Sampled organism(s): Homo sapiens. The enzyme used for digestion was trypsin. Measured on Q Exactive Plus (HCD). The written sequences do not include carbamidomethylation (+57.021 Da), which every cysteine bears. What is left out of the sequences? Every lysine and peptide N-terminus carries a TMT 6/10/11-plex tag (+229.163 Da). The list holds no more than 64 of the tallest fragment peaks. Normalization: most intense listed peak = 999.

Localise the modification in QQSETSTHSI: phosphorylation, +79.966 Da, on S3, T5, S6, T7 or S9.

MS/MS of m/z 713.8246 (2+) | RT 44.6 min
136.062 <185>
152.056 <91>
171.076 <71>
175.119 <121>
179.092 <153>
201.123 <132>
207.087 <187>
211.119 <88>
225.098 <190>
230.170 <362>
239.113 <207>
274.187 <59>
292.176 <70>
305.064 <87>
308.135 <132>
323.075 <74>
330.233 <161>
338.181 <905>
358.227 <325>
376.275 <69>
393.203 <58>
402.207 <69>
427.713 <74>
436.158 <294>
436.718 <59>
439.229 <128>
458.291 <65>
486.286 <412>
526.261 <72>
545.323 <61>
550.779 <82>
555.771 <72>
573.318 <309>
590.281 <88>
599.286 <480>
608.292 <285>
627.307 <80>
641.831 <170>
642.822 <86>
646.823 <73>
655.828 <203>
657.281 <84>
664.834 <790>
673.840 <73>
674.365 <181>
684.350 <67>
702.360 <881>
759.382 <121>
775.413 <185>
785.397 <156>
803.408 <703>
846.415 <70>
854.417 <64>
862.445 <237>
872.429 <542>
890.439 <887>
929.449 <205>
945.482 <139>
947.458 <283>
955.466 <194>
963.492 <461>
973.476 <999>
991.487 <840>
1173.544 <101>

The position is S9, as in QQSETSTHS(ph)I. With the modification on S9 there is a fit to y3 at 436.158 and b7 at 991.487; with it on T7 there is not. Placement on S9 fits y3 at 436.158, b6 at 890.439 and b7 at 991.487; placement on S6 does not. b5 at 803.408, b6 at 890.439 and b7 at 991.487 can be explained by S9 but not by T5.

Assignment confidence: 0.99
Marked peaks: y3 +HS(ph)I (436.16), b1 +Q (358.23), b2 +Q (486.29), b3 +S (573.32), b4 +E (702.36), b5 +T (803.41), b6 +S (890.44), b7 +T (991.49), y2-H3PO4 (201.12), y3-H3PO4 (338.18), y4-H3PO4 (439.23), y5-H3PO4 (526.26), y6-H3PO4 (627.31), b4-H2O (684.35), b5-H2O (785.40), b6-H2O (872.43), b7-H2O (973.48), b8-H2O++ (555.77), b9-H3PO4++ (599.29), a1 (330.23), a2 (458.29), a3 (545.32), a4 (674.37), a5 (775.41), a6 (862.45), a7 (963.49), precursor-H3PO4++ (664.83), internal TH-CO (211.12), internal TH (239.11), internal HS(ph) (305.06), intact tag (230.17)